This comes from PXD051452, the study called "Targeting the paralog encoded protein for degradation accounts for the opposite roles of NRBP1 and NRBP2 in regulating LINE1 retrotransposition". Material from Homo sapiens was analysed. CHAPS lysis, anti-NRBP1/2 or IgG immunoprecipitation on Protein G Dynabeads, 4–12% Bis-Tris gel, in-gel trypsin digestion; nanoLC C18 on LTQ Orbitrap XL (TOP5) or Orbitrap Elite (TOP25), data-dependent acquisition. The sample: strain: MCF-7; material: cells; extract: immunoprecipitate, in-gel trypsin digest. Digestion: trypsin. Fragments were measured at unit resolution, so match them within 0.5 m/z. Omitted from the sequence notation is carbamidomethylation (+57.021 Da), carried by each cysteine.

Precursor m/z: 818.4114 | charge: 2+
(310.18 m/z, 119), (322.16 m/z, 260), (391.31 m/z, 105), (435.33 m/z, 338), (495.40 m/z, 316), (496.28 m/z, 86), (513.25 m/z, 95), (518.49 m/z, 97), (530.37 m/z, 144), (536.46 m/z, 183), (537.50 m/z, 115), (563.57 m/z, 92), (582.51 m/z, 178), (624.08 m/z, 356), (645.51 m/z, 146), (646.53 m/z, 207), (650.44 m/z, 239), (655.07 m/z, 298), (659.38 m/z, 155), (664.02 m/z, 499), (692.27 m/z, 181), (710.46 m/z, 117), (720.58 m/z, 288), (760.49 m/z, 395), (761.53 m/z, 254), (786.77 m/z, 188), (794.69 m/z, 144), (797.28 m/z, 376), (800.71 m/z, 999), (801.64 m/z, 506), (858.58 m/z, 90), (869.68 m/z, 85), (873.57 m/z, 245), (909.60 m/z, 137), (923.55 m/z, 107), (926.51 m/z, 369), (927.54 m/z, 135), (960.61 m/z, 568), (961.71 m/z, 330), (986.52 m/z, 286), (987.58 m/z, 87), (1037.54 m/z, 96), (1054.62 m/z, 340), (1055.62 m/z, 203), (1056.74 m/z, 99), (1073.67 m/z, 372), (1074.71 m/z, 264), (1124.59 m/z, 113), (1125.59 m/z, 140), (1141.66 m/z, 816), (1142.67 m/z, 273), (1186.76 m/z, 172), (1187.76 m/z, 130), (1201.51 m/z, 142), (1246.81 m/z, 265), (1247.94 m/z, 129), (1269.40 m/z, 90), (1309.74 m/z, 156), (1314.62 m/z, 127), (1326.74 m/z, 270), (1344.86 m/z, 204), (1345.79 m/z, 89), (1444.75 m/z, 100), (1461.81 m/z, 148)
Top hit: [+26.0157]-LGIGQSQEM[+15.9949]NTLFR
How sure: strong
PTMs: an acetaldehyde adduct on the N-terminus and oxidation on M9; Calculated mass: 1634.8086 Da; Precursor mass error: -0.2 ppm; Cleavages seen: 11 of 13; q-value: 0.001; Order not shown by the fragments: L1-G2, G4-Q5
Explained peaks:
- 310.18: b3
- 322.16: y2
- 435.33: y3
- 495.40: b5
- 496.28: b5 iso1
- 536.46: y4
- 582.51: b6
- 650.44: y5
- 664.02: y11^2
- 710.46: b7
- 720.58: y12^2
- 797.28: y6
- 926.51: y7
- 927.54: y7 iso1
- 986.52: b9
- 987.58: b9 iso1
- 1037.54: y8-NH3
- 1054.62: y8
- 1055.62: y8 iso1
- 1124.59: y9-NH3
- 1141.66: y9
- 1142.67: y9 iso1
- 1201.51: b11
- 1314.62: b12
- 1326.74: y11
- 1444.75: b13-NH3
- 1461.81: b13